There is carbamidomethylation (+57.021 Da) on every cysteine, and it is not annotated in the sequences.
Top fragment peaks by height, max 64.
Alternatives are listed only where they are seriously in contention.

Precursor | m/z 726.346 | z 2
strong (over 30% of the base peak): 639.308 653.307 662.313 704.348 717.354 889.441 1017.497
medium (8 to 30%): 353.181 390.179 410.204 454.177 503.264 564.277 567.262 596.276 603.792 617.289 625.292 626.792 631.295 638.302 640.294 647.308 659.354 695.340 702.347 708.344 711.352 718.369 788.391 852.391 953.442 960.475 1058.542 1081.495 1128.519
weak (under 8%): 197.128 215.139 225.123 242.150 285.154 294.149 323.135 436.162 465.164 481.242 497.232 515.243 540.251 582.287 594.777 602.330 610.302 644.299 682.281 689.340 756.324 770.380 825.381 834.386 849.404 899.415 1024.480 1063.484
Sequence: ELQGATEGVLCM[Oxidation]K, 0.99
Modifications: oxidation on M12
Matched intensity: 42%
Cleavages seen: 7 of 12
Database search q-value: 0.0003
Observed mass: 1450.677 Da
Matched peaks: 215.139 is a2 | 225.123 is b2-H2O | 294.149 is y2 | 353.181 is b3-H2O | 390.179 is y3-CH4SO | 410.204 is b4-H2O | 454.177 is y3 | 481.242 is b5-H2O | 503.264 is y4-CH4SO | 567.262 is y4 | 582.287 is b6-H2O | 596.276 is y11-H2O^2+ | 602.330 is y5-CH4SO | 653.307 is y12-NH3^2+ | 659.354 is y6-CH4SO | 788.391 is y7-CH4SO | 834.386 is y7-H2O | 852.391 is y7 | 889.441 is y8-CH4SO | 953.442 is y8 | 960.475 is y9-CH4SO | 1017.497 is y10-CH4SO | 1024.480 is y9 | 1063.484 is y10-H2O | 1081.495 is y10

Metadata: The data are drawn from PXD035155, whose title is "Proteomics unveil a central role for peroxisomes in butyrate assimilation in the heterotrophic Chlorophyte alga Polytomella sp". This one is from Polytomella sp. SAG 198.80. Recorded for this sample: strain: SAG 198.80; material: cells; medium: HBP medium with butyrate (1 gC/L); time: exponential growth phase. Cleaved with trypsin. Spectra were acquired on Q Exactive HF.